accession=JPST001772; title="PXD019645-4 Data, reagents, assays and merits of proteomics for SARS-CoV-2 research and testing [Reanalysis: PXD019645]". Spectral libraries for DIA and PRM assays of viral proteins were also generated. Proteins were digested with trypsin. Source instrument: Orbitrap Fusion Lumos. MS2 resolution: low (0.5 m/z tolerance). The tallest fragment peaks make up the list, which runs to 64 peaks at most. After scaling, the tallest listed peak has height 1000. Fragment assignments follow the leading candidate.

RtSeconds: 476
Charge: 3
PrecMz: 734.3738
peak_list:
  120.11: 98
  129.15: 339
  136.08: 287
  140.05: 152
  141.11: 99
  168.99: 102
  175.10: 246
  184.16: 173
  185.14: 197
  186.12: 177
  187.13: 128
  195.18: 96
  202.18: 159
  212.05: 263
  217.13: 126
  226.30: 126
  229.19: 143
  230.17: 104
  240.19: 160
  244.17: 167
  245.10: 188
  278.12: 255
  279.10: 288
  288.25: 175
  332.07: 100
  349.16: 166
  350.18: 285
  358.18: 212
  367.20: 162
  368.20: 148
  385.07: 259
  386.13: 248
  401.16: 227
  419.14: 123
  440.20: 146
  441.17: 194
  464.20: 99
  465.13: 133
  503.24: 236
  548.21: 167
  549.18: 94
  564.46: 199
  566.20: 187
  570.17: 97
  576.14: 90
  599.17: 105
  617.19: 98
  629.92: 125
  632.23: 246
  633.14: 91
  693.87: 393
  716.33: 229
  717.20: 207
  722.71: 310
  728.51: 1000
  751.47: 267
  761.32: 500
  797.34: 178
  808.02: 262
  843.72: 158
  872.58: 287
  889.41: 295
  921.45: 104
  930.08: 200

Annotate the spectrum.
728.51: parent-H2O+++ | 761.32: y6+ | 693.87: y11++ | 889.41: y7+ | 872.58: y14++ | 751.47: y12++ | 212.05: b2-H2O+ | 808.02: y13++ | 175.10: y1+ | 632.23: y5+ | 503.24: y4+ | 358.18: y3-NH3+ | 930.08: y15++ | 441.17: b4-NH3+ | 797.34: b7-H2O+ | 440.20: b4-H2O+ | 629.92: y10++ | 633.14: y5+ isotope

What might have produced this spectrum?
QTLDELDKLQQKEEQAER
Certainty: confident, 99%

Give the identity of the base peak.
m/z 728.51, ion parent-H2O+++, the whole peptide after loss of water.

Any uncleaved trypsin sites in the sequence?
2 missed: after K8 and K12.

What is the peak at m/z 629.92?
Ion: y10++. m/z: 629.92. Corresponds to the last 10 residues (LQQKEEQAER), charge 2+.